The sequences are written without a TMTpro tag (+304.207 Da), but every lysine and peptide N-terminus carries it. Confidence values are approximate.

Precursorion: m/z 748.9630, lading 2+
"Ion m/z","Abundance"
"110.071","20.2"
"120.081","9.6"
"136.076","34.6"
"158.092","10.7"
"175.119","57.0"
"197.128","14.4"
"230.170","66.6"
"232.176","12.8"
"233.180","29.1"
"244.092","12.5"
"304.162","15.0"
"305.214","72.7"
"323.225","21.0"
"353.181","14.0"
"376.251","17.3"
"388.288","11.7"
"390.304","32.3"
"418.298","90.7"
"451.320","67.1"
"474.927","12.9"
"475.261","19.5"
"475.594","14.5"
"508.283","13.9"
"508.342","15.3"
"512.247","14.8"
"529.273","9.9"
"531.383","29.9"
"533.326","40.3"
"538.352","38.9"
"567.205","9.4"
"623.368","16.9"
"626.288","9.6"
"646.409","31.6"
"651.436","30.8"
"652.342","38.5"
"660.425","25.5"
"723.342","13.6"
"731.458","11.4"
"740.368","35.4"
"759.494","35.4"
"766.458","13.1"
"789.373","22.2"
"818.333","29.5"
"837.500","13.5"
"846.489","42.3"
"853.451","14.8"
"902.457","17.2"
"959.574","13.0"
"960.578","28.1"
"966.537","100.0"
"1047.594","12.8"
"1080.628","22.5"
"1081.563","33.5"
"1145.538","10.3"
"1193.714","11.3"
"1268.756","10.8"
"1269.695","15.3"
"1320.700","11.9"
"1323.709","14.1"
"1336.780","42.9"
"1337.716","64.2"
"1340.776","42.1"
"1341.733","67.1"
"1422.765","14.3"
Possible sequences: {"LIEADISK": 0.99}
Mods: only the fixed ones | Theoretical neutral mass: 1495.9107 Da | Bonds covered: 7 of 7 | Organism: Mus musculus | Measured neutral mass: 1495.911 Da | Order taken from the database: none
What each peak is:
m/z 305.214: whole tag
m/z 390.304: a1
m/z 418.298: b1
m/z 451.320: y1
m/z 475.261: y6-NH3 2+
m/z 531.383: b2
m/z 538.352: y2
m/z 651.436: y3
m/z 660.425: b3
m/z 731.458: b4
m/z 766.458: y4
m/z 837.500: y5
m/z 846.489: b5
m/z 959.574: b6
m/z 966.537: y6

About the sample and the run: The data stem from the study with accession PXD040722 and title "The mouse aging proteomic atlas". Sample source (organism): Mus musculus. Sample details: strain: C57BL/6J; genotype: wild type; mixed in run: ages 6, 15, 24 and 30 months. Protein cleavage by trypsin. Instrument: Orbitrap Fusion Lumos.